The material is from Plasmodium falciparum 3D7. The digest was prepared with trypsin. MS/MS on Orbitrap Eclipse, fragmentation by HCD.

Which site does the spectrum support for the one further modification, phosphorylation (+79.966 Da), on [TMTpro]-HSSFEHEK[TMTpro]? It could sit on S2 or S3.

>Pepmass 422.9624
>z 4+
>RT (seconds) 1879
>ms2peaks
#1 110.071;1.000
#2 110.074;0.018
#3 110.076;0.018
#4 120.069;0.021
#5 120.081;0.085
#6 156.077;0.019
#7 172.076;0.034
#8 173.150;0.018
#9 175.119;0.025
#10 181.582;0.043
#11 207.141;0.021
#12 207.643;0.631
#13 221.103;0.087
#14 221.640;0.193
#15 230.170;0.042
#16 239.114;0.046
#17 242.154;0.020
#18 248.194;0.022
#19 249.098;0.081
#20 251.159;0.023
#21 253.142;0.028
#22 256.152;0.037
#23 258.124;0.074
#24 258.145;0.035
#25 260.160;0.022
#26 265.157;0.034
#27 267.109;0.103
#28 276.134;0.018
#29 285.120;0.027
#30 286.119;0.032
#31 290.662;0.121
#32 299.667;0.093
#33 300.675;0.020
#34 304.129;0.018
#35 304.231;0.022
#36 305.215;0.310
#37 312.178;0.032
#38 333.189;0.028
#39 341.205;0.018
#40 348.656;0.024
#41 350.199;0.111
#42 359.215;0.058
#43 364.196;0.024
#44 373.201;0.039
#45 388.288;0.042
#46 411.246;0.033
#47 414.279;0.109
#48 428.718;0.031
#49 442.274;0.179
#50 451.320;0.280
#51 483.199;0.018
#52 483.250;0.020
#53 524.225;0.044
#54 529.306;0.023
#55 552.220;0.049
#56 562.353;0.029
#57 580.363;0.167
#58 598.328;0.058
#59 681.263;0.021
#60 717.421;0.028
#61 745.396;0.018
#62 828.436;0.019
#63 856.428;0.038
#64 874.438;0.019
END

The modification lies on S3, hence [TMTpro]-HSS[Phospho]FEHEK[TMTpro]. A fit to b2++ at 265.157 and b2 at 529.306 is obtained with S3 and not with S2.

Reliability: probable, 95%
Annotated peaks: 451.320 y1; 580.363 y2; 717.421 y3; 359.215 y3++; 442.274 b1; 221.640 b1++; 529.306 b2; 265.157 b2++; 348.656 b3++; 562.353 y2-H2O; 256.152 b2-H2O++; 598.328 b3-H3PO4; 299.667 b3-H3PO4++; 745.396 b4-H3PO4; 373.201 b4-H3PO4++; 874.438 b5-H3PO4; 414.279 a1; 239.114 internal EH-CO; 249.098 internal EH-H2O; 267.109 internal EH; 110.071 Imm-H; 120.081 Imm-F; 305.215 intact tag